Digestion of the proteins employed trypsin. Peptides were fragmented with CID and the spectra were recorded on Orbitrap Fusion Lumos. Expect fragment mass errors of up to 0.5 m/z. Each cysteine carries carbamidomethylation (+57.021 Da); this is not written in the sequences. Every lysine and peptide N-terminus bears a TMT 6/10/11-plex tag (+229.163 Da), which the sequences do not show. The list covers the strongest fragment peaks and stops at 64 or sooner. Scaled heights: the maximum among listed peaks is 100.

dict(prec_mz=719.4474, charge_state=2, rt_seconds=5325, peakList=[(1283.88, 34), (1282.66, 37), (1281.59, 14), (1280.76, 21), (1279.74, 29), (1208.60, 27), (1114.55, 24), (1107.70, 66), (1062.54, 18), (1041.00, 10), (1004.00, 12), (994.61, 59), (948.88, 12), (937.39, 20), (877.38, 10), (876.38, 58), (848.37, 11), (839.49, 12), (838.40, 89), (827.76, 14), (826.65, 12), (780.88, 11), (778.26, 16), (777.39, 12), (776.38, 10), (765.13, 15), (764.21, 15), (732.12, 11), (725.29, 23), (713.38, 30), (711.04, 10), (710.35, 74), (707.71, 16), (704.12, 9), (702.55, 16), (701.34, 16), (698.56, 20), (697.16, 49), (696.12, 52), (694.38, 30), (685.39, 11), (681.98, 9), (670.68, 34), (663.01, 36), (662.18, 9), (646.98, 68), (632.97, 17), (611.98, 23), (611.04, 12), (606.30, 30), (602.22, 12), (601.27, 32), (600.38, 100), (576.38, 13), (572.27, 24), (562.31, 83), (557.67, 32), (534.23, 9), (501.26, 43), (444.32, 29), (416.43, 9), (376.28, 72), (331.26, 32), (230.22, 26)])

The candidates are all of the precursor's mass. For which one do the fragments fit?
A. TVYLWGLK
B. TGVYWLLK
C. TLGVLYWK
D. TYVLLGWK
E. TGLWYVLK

Choice C (TLGVLYWK).

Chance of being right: 0.99
Peak annotations: 331.26: b1; 376.28: y1; 416.43: a2; 444.32: b2; 501.26: b3; 562.31: y2; 600.38: b4; 601.27: b4 isotope; 710.35: p-H2O^2; 713.38: b5; 725.29: y3; 838.40: y4; 839.49: y4 isotope; 876.38: b6; 877.38: b6 isotope; 994.61: y6; 1062.54: b7; 1107.70: y7